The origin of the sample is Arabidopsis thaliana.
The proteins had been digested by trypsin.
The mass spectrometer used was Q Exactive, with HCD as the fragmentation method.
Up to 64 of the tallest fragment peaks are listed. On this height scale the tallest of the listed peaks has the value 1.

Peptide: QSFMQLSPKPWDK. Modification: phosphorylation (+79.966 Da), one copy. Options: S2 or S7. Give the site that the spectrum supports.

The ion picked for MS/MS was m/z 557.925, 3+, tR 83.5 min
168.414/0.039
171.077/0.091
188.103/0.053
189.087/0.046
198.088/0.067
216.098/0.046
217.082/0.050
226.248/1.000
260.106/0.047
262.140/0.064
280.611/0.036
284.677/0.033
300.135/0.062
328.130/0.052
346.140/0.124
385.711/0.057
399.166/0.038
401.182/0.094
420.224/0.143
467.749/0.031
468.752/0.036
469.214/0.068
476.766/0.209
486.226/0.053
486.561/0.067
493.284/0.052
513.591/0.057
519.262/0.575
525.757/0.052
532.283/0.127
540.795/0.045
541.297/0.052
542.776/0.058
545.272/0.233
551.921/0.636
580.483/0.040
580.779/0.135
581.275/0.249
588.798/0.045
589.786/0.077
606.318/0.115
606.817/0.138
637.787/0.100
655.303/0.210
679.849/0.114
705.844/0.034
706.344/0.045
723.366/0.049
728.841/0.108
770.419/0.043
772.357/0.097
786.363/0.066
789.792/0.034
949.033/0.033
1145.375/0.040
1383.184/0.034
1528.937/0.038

Putting the modification on S7 matches y9^2 at 589.786, y10^2 at 655.303 and y11^2 at 728.841; putting it on S2 does not. The modification is assigned to S7: QSFMQLS[Phospho]PKPWDK.

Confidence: 0.99
Assignments: a2 at 188.103 | b2-H2O at 198.088 | b2 at 216.098 | internal MQ at 260.106 | y2 at 262.140 | b3-NH3 at 346.140 | y6^2 at 385.711 | internal PWD at 399.166 | y7-H3PO4^2 at 420.224 | y7^2 at 469.214 | y8-H3PO4^2 at 476.766 | y11^3 at 486.226 | y11^3 13C at 486.561 | y8^2 at 525.757 | y9-H3PO4^2 at 540.795 | y9-H3PO4^2 13C at 541.297 | y4 at 545.272 | precursor-H2O^3 at 551.921 | y9-H2O^2 at 580.779 | y9-NH3^2 at 581.275 | y9^2 at 589.786 | y10-H3PO4^2 at 606.318 | y10-H3PO4^2 13C at 606.817 | y10^2 at 655.303 | y11-H3PO4^2 at 679.849 | y12-H3PO4^2 at 723.366 | y11^2 at 728.841 | y6 at 770.419 | y12^2 at 772.357